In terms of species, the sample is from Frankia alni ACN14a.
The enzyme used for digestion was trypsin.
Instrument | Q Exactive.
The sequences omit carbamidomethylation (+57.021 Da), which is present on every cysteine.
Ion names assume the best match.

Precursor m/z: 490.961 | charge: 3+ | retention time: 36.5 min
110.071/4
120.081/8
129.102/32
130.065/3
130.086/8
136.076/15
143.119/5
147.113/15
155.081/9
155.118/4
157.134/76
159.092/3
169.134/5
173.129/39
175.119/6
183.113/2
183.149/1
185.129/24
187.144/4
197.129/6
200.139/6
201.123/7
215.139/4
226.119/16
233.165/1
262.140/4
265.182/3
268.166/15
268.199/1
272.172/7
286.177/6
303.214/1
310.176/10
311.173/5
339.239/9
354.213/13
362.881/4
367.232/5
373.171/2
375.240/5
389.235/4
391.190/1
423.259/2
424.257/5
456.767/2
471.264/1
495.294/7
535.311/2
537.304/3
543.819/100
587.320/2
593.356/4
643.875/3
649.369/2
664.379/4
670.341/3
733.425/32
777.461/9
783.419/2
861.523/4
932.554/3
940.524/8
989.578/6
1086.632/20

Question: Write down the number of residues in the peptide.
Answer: The peptide has 14 residues.

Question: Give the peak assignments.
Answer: {"y1 +K": 147.113, "y2 +Y": 310.176, "y3 +L": 423.259, "y4 +N": 537.304, "y6 +PV": 733.425, "y7 +K": 861.523, "y8 +A": 932.554, "y9 +G": 989.578, "y9 2+": 495.294, "y10 +P": 1086.632, "y10 2+": 543.819, "y11 2+ +V": 593.356, "y12 2+ +T": 643.875, "b2 +AL": 185.129, "b3 +T": 286.177, "y1-H2O": 129.102, "y1-NH3": 130.086, "y10-NH3 2+": 535.311, "b3-H2O": 268.166, "b4-H2O": 367.232, "a2": 157.134, "PG internal": 155.081, "VP-CO internal": 169.134, "TV-CO internal": 173.129, "TV-H2O internal": 183.113, "LT-CO internal": 187.144, "VP internal": 197.129, "AK internal": 200.139, "TV internal": 201.123, "LT internal": 215.139, "PGA internal": 226.119, "PVN internal": 311.173, "PGAK internal": 354.213, "PVNL internal": 424.257, "PVNLY internal": 587.320, "Y immonium": 136.076}

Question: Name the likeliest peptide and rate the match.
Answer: ALTVPGAKPVNLYK
Probability: 99%

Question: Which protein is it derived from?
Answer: Proteasome accessory factor PafA2 (FRAAL2870, Q0RLU0), residues 119 to 132.

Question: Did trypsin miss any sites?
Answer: It has none.

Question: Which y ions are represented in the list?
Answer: y1, y2, y3, y4, y6, y7, y8, y9, y10, y11 and y12.